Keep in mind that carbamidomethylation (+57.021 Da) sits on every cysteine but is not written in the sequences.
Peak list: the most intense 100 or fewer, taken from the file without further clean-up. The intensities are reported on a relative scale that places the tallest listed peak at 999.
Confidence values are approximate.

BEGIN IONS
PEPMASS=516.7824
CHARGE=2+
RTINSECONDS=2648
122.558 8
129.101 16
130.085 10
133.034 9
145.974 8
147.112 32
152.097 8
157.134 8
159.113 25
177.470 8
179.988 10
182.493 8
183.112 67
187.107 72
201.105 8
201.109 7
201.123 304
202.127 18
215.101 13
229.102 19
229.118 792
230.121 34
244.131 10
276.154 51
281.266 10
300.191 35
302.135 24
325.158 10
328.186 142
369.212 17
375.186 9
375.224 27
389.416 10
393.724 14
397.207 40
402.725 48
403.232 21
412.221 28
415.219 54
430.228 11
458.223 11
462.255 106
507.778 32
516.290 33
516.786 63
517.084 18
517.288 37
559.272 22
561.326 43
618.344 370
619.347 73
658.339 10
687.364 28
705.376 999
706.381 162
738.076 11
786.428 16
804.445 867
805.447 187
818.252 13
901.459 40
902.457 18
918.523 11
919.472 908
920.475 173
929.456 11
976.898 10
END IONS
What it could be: {"IDVSGVSVEK": "near certain"}
Modifications: none; Theoretical neutral mass: 1031.5499 Da; Precursor error: +0.3 ppm; Explained intensity: 92%; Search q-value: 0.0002; Protein: Large ribosomal subunit protein eL6 (rpl6, P79071); Organism: Schizosaccharomyces pombe; Order not fixed by the main ion series: none
Peak labels: y1-H2O+ (129.101) | y1-NH3+ (130.085) | y1+ (147.112) | int(VS-CO) (159.113) | int(VS) (187.107) | a2+ (201.123) | a2+ 13C (202.127) | int(DV) (215.101) | b2+ (229.118) | b2+ 13C (230.121) | int(VSG) (244.131) | y2+ (276.154) | a3+ (300.191) | int(DVS) (302.135) | b3+ (328.186) | y3+ (375.224) | y8-H2O++ (393.724) | b4-H2O+ (397.207) | y8++ (402.725) | b4+ (415.219) | y4+ (462.255) | parent-H2O++ (507.778) | y5+ (561.326) | y6+ (618.344) | y6+ 13C (619.347) | b7+ (658.339) | y7-H2O+ (687.364) | y7+ (705.376) | y7+ 13C (706.381) | y8-H2O+ (786.428) | y8+ (804.445) | y8+ 13C (805.447) | y9-H2O+ (901.459) | y9-H2O+ 13C (902.457) | y9+ (919.472) | y9+ 13C (920.475)

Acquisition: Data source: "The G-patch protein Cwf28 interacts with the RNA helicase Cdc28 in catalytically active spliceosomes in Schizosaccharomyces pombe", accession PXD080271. Source organism: Schizosaccharomyces pombe. Experimental condition: strain: h- cwf28-TAP::KanMX4; genotype: Cwf28 C-terminally TAP-tagged; material: tandem affinity purification eluate from cells; treatment: bait: Cwf28-TAP; medium: YE + 5S, 32 °C; extract: tandem affinity purification, tryptic digest. The proteins had been digested by trypsin. Tandem mass spectra were obtained on LTQ Orbitrap Elite by means of HCD fragmentation.